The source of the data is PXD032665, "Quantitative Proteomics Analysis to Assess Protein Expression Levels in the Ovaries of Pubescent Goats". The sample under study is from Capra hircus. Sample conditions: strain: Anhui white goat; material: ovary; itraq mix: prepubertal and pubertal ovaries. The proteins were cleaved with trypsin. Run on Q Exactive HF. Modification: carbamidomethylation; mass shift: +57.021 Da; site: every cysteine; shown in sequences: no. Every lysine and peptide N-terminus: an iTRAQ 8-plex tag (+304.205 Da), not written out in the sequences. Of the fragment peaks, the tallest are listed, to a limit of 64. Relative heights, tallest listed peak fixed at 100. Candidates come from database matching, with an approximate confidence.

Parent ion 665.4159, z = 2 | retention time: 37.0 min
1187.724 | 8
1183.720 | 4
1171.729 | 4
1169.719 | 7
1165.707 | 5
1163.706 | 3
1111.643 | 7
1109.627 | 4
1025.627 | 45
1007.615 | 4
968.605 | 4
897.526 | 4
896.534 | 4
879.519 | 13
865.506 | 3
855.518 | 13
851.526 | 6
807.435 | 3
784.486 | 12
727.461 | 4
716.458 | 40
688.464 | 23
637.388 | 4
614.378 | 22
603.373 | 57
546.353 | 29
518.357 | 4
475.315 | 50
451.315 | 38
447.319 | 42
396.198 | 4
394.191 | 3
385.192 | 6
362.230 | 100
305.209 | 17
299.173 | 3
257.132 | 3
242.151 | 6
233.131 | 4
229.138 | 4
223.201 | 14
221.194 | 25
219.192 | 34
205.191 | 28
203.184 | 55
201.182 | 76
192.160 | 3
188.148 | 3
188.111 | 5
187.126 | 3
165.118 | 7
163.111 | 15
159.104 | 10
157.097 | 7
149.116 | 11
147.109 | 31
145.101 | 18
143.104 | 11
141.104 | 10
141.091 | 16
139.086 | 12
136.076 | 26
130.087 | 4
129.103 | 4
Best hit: GIAGLYK (confidence 0.99)
Modified residues: only the fixed ones; Molecular formula: C48[13C]14H104N14[15N]2O15; Error: -7.9 ppm; Intensity explained: 48%; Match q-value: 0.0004; Precursor neutral mass: 1328.817 Da; Stretches of unproven order: none
Fragment matches: Y immonium = 136.076; whole tag = 305.209; b1 = 362.230; a2 = 447.319; y1 = 451.315; b2 = 475.315; a3 = 518.357; b3 = 546.353; b4 = 603.373; y2 = 614.378; a5 = 688.464; b5 = 716.458; y3 = 727.461; y4 = 784.486; a6 = 851.526; y5 = 855.518; b6 = 879.519; y6 = 968.605